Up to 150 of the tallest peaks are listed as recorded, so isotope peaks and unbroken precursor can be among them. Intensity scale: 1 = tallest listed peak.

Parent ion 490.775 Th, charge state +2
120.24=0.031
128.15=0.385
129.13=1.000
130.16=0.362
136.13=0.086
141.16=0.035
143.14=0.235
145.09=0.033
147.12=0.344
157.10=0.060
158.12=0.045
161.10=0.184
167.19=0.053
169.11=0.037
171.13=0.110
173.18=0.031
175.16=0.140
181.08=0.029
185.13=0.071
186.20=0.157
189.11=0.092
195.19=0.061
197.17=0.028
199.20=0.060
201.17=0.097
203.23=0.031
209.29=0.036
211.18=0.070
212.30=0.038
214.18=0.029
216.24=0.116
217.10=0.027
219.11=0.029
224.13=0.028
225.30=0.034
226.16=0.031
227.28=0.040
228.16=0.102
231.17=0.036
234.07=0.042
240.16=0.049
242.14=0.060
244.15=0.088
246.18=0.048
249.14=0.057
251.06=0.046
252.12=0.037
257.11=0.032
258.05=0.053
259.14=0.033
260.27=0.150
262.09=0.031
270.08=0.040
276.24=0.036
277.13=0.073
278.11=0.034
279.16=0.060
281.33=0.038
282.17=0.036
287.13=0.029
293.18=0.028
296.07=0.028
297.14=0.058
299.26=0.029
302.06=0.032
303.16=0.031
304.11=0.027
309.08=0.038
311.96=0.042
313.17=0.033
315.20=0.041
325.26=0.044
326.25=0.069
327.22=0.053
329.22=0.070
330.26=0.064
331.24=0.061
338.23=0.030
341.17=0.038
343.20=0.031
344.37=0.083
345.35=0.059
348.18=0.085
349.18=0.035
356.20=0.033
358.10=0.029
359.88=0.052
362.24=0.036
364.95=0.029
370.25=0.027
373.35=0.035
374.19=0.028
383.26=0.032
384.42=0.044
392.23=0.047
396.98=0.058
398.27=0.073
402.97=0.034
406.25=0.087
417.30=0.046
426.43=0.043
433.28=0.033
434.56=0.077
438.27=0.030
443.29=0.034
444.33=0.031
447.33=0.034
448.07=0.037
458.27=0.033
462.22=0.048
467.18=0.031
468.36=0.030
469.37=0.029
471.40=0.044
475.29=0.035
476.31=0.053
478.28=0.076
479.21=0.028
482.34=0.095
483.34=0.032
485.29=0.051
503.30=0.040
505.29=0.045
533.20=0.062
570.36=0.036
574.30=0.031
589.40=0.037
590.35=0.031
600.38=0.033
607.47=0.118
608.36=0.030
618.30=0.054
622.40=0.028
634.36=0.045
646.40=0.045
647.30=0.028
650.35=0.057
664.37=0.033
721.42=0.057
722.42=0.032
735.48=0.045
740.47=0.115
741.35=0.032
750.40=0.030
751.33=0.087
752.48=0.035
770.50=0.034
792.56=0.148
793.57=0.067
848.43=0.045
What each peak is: 147.12: y1; 260.27: y2; 607.47: y5; 735.48: y6; 792.56: y7; 189.11: b2; 246.18: b3; 503.30: b5; 650.35: b6; 721.42: b7; 129.13: y1-H2O; 589.40: y5-H2O; 171.13: b2-H2O; 228.16: b3-H2O; 356.20: b4-H2O; 485.29: b5-H2O; 161.10: a2; 608.36: y5 isotope; 722.42: b7 isotope; 793.57: y7 isotope
Assignment: STGKEFALK (confidence 99%)
Monoisotopic mass: 979.5338 Da
Backbone bonds with an ion: 7 of 8
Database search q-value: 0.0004
Measured neutral mass: 979.535 Da

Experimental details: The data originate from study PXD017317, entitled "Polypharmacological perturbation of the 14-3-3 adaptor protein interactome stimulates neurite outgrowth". Species of origin: Rattus norvegicus. Sample conditions: material: cortical neuron lysate; time: 7 days in vitro; extract: GST-14-3-3 epsilon pull-down. The digestion used trypsin. The data come from Orbitrap Fusion. Fragment m/z values are accurate only to about 0.5.